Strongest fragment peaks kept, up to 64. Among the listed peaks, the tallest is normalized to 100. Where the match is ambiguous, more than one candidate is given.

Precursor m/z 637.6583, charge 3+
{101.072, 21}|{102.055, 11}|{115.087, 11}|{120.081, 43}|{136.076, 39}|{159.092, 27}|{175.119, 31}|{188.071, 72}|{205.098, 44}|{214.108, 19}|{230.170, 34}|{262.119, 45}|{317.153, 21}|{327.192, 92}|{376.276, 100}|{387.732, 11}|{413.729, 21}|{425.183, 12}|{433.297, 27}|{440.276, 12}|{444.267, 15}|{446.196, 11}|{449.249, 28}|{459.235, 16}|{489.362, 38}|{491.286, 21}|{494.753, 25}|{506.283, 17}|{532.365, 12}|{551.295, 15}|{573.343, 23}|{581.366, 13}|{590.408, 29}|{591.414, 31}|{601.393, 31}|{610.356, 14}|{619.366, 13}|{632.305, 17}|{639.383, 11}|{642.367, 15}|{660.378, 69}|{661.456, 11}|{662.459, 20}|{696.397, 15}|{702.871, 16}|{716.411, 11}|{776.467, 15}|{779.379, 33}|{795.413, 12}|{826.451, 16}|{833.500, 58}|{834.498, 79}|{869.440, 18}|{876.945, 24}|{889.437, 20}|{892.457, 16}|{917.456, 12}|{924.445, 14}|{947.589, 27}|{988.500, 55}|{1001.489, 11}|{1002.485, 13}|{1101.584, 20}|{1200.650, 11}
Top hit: [+229.1629]-LTESPC[+57.0215]ALVASQYGW
Est. probability: 99%
Other contenders: none close
PTMs: a TMT 6/10/11-plex tag on the N-terminus and carbamidomethylation on C6
Calculated monoisotopic mass: 1909.9447 Da
Explained intensity: 26%
Bond coverage: 9 of 14
Protein match: Endoplasmin (Hsp90b1, Q66HD0)
Residues: 640-654
Cleavage: one end was not made by the enzyme
Stretches of unproven order: L1-E3, P5-C6, A10-Q12
Annotated peaks: 660.378 -> b4, 988.500 -> b7, 262.119 -> y2, 205.098 -> y1, 136.076 -> imm(Y), 230.170 -> whole tag, 159.092 -> imm(W), 573.343 -> b3, 101.072 -> imm(Q), 1101.584 -> b8, 642.367 -> b4-H2O, 917.456 -> b6, 425.183 -> y3, 102.055 -> imm(E), 1200.650 -> b9

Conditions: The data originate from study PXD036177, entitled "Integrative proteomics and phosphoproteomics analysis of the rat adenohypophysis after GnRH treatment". The sample comes from Rattus norvegicus. Experimental condition: material: adenohypophysis; multiplexed conditions: negative control and GnRH (gonadorelin) treated. Enzymatic digestion was performed using trypsin. Peptides were fragmented with HCD and the spectra were recorded on Q Exactive HF.